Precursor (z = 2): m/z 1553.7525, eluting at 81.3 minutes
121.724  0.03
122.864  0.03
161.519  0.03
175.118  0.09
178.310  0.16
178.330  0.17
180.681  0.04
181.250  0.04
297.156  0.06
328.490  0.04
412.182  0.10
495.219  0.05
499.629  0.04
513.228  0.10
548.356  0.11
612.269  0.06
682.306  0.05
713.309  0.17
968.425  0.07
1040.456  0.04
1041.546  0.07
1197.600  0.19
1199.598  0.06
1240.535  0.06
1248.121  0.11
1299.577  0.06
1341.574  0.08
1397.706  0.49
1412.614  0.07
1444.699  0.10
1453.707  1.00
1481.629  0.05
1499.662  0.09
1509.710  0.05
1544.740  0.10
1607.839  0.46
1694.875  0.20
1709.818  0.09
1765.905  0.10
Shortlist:
1. AEPGAADTPSANSATASPLPTSANYTDFILR (confidence 0.90)
Formula: C134H208N36O49 | Calculated monoisotopic mass: 3105.4891 Da | Matched intensity: 84% | Bond coverage: 13 of 30 | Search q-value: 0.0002 | Neutral mass: 3105.490 Da | Residues the ladder does not order: A1-E2, P3-D7, P9-A11, N12-A14, P18-L19, P20-T21, S22-A23, N24-D27, F28-L30
Matched peaks:
121.724  0.03 "?"
122.864  0.03 "?"
161.519  0.03 "?"
175.118  0.09 "y1"
178.310  0.16 "?"
178.330  0.17 "?"
180.681  0.04 "?"
181.250  0.04 "?"
297.156  0.06 "internal PGAA"
328.490  0.04 "?"
412.182  0.10 "internal PGAAD"
495.219  0.05 "?"
499.629  0.04 "?"
513.228  0.10 "internal PGAADT"
548.356  0.11 "y4"
612.269  0.06 "b7"
682.306  0.05 "?"
713.309  0.17 "b8"
968.425  0.07 "b11"
1040.456  0.04 "?"
1041.546  0.07 "y8"
1197.600  0.19 "y23(2+)"
1199.598  0.06 "y10"
1240.535  0.06 "b14"
1248.121  0.11 "y24(2+)"
1299.577  0.06 "?"
1341.574  0.08 "b15"
1397.706  0.49 "y12"
1412.614  0.07 "b16"
1444.699  0.10 "y29-H2O(2+)"
1453.707  1.00 "y29(2+)"
1481.629  0.05 "b17-H2O"
1499.662  0.09 "b17"
1509.710  0.05 "y30-NH3(2+)"
1544.740  0.10 "precursor-H2O(2+)"
1607.839  0.46 "y14"
1694.875  0.20 "y15"
1709.818  0.09 "b19"
1765.905  0.10 "y16"

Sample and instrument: Species in the dataset: Yarrowia lipolytica and Rhodotorula toruloides. Experimental condition: strain: IFO0880; material: cells; method: label-free data-dependent acquisition, Orbitrap Fusion Lumos. Protease: trypsin. The spectra were recorded with HCD fragmentation.